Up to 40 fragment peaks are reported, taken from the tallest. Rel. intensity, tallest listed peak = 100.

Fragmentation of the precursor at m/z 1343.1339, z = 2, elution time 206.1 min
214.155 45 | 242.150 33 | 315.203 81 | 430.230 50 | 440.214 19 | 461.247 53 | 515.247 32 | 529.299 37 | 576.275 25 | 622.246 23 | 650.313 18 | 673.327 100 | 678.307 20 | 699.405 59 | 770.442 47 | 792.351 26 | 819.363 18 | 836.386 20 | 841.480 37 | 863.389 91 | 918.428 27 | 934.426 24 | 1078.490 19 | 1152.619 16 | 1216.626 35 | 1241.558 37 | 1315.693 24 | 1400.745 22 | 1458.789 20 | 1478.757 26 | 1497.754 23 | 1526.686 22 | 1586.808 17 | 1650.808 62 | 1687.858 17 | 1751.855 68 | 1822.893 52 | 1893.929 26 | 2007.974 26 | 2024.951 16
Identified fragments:
| m/z | ion |
|---|---|
| 214.155 | a2 |
| 242.150 | b2 |
| 315.203 | y3 |
| 430.230 | y4 |
| 440.214 | b4-H2O |
| 515.247 | b5 |
| 529.299 | y5 |
| 650.313 | a6 |
| 678.307 | b6 |
| 699.405 | y7 |
| 770.442 | y8 |
| 792.351 | b7 |
| 841.480 | y9 |
| 863.389 | b8 |
| 934.426 | b9 |
| 1216.626 | y12 |
| 1315.693 | y13 |
| 1478.757 | y14 |
| 1586.808 | y16-CH4SO |
| 1650.808 | y16 |
| 1687.858 | y17-CH4SO |
| 1751.855 | y17 |
| 1822.893 | y18 |
| 1893.929 | y19 |
| 2007.974 | y20 |
Leading candidate: (+57.02)-AISEGYNAATGDYVDM(+15.99)LAAGIVDPAK - low
Measured neutral mass: 2684.253 Da

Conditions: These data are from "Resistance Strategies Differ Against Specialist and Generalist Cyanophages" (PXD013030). Sample conditions: organism: Synechococcus; treatment: cyanophage infection. Protein digestion was performed with trypsin. Spectra were acquired by HCD fragmentation; the instrument was Q Exactive.